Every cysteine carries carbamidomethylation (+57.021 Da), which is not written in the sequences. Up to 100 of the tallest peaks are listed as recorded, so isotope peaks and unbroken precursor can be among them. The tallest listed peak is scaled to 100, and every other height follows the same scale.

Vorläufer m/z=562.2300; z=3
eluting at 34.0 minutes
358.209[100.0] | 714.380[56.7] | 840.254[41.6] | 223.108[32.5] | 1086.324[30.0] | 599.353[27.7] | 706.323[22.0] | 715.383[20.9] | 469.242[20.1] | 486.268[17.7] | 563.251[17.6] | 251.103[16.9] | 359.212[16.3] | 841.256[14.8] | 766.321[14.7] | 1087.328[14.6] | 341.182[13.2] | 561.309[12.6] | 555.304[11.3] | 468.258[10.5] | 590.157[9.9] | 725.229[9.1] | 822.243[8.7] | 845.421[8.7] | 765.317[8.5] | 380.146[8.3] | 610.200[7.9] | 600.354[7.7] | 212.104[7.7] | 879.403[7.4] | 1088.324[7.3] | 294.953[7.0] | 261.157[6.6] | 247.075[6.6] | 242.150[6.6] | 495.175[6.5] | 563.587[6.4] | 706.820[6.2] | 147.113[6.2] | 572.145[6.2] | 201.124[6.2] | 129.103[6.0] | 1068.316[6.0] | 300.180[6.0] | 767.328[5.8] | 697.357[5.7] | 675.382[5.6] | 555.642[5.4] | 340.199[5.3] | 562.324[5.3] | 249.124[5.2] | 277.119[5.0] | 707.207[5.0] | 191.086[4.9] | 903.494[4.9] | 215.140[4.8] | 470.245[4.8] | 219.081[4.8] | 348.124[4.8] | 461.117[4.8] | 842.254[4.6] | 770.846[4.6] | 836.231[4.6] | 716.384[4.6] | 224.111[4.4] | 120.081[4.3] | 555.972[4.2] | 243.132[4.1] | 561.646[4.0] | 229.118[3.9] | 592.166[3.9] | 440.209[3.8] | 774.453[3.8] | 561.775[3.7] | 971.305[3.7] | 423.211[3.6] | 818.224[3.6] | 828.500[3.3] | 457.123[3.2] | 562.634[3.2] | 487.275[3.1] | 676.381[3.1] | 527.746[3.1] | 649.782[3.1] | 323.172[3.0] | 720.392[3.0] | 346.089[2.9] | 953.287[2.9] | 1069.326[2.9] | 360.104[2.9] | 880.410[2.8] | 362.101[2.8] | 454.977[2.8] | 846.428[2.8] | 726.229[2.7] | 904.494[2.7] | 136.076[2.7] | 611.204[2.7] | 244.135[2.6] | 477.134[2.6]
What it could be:
1) SYEDDDDMDLQPNK (almost certain)
Mods: none; Explained intensity: 70%; Backbone bonds with an ion: 12 of 13; Protein: Mini-chromosome maintenance complex-binding protein (MCMBP, Q9BTE3); Location: 167-180; Protein's organism: Homo sapiens; Residues whose order the peaks leave open: S1-Y2
Labelled peaks: 129.103 [y_1-H2O] | 136.076 [imm. Y] | 147.113 [y_1] | 201.124 [internal-DL-CO] | 212.104 [internal-PN] | 219.081 [internal-DM-CO] | 223.108 [a_2] | 224.111 [a_2 M+1] | 229.118 [internal-DL] | 242.150 [internal-LQ] | 247.075 [internal-DM] | 251.103 [b_2] | 261.157 [y_2] | 300.180 [y_5 2+] | 340.199 [y_3-H2O] | 341.182 [y_3-NH3] | 346.089 [internal-DDD] | 358.209 [y_3] | 359.212 [y_3 M+1] | 360.104 [internal-EDD] | 362.101 [internal-DDM] | 380.146 [b_3] | 423.211 [y_7 2+] | 461.117 [internal-DDDD] | 468.258 [y_4-H2O] | 469.242 [y_4-NH3] | 470.245 [y_4-NH3 M+1] | 486.268 [y_4] | 487.275 [y_4 M+1] | 495.175 [b_4] | 599.353 [y_5] | 600.354 [y_5 M+1] | 610.200 [b_5] | 611.204 [b_5 M+1] | 697.357 [y_6-NH3] | 714.380 [y_6] | 715.383 [y_6 M+1] | 716.384 [y_6 M+2] | 725.229 [b_6] | 726.229 [b_6 M+1] | 822.243 [b_7-H2O] | 840.254 [b_7] | 841.256 [b_7 M+1] | 842.254 [b_7 M+2] | 845.421 [y_7] | 846.428 [y_7 M+1] | 953.287 [b_8-H2O] | 1068.316 [b_9-H2O] | 1069.326 [b_9-H2O M+1] | 1086.324 [b_9] | 1087.328 [b_9 M+1] | 1088.324 [b_9 M+2]

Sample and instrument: The sample comes from Homo sapiens. Peptides were generated by digestion with trypsin. The spectra were recorded with HCD fragmentation.